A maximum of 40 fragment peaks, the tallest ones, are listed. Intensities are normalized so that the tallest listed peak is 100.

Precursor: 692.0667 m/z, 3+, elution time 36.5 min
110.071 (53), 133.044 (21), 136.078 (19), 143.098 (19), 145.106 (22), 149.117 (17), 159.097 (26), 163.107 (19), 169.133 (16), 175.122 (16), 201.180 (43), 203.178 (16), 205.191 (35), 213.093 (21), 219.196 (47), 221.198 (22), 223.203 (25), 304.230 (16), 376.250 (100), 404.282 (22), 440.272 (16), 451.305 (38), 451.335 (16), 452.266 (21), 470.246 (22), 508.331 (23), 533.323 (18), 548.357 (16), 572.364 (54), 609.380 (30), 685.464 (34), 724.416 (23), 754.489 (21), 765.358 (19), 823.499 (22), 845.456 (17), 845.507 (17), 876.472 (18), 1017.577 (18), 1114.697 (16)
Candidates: {"[iTRAQ8plex]-APVIC[Carbamidomethyl]VLGHVDTGK[iTRAQ8plex]": 0.99}
Molecular formula: C78[13C]14H156N24[15N]2O25S
Theoretical neutral mass: 2073.1866 Da
Precursor mass error: -4.0 ppm
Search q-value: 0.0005
Protein: Eukaryotic translation initiation factor 5B (EIF5B, A0ABI7W3M4)
Location: 630-643
Protein's organism: Felis catus
Peak labels: 110.071 (imm. H), 133.044 (imm. C(cam)), 376.250 (b1), 470.246 (int. PVIC[Carbamidomethyl]), 508.331 (y2), 572.364 (b3), 609.380 (y3), 685.464 (b4), 724.416 (y4), 823.499 (y5), 1017.577 (y7)

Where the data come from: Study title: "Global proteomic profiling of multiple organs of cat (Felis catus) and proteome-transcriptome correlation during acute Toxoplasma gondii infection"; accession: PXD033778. The sample was taken from Felis catus. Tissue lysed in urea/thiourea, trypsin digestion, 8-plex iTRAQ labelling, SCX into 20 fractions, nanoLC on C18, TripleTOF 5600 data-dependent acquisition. The sample: time: 7 days post-infection. Proteins were subjected to digestion with trypsin. These spectra were measured on TripleTOF 5600.